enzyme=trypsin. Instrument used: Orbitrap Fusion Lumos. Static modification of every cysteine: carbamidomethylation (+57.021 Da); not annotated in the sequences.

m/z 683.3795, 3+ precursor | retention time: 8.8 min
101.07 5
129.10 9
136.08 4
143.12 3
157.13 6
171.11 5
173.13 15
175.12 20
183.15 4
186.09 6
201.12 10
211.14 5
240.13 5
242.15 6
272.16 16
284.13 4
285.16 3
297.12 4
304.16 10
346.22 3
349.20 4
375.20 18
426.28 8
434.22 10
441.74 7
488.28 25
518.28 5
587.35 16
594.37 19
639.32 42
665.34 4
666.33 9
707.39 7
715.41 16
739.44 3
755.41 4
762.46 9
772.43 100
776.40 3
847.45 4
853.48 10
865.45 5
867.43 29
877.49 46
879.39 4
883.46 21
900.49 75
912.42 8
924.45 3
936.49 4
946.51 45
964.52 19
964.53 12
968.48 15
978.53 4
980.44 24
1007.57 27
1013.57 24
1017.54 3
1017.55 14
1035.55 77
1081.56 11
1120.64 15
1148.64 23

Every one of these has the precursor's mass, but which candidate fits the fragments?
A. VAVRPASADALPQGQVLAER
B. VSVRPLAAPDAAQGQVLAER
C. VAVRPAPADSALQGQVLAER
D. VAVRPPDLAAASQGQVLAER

Answer: C (VAVRPAPADSALQGQVLAER).

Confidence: 99%
Annotated peaks:
Imm-Q	101.07
a2	143.12
b2	171.11
y1	175.12
int. QG	186.09
int. APA	240.13
int. LQ	242.15
int. SAL	272.16
int. PAD	284.13
y2	304.16
b7++	346.22
y6-H2O++	349.20
y3	375.20
b4	426.28
y8-H2O++	441.74
y4	488.28
b11++	518.28
y5	587.35
b6	594.37
y6	715.41
y7-NH3	755.41
b8	762.46
y7	772.43
b9	877.49
y8-NH3	883.46
y8	900.49
b10-H2O	946.51
b10	964.52
a11	1007.57
y9	1013.57
b11-H2O	1017.55
b11	1035.55
a12	1120.64
b12	1148.64